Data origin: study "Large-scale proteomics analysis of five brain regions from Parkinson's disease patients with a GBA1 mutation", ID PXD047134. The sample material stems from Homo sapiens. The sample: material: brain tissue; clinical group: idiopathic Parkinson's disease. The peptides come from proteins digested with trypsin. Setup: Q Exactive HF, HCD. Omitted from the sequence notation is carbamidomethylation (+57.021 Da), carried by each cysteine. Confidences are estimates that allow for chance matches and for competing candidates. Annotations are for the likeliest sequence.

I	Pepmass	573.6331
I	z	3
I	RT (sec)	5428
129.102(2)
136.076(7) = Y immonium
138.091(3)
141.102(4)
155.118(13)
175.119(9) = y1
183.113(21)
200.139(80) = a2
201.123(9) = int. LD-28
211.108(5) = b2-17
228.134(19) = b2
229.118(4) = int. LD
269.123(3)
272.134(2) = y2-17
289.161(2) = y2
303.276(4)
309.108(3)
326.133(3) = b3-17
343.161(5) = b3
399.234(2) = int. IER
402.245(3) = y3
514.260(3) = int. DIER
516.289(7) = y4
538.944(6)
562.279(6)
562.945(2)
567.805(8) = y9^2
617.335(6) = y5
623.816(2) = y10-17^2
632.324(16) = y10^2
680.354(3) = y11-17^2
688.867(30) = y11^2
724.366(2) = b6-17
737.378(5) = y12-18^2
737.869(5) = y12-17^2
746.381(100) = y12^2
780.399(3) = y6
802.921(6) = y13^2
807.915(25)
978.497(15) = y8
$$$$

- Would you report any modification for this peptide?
  None to report.

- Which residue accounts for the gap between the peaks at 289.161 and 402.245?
  The observed gap, 113.084, agrees with the residue mass of leucine or isoleucine (L/I), 113.084.

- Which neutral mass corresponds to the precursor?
  Neutral mass: 1717.877 Da; formula: (m/z − 1.00728) × 3.

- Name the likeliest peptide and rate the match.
  NLDIERPTYTNLNR [high]

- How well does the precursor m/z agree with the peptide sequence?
  The theoretical value, m/z 573.6322, yields a relative error of +1.6 ppm.

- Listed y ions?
  y1, y2, y3, y4, y5, y6, y8, y9, y10, y11, y12 and y13.

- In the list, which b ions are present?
  b2 and b3.

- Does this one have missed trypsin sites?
  The peptide contains none.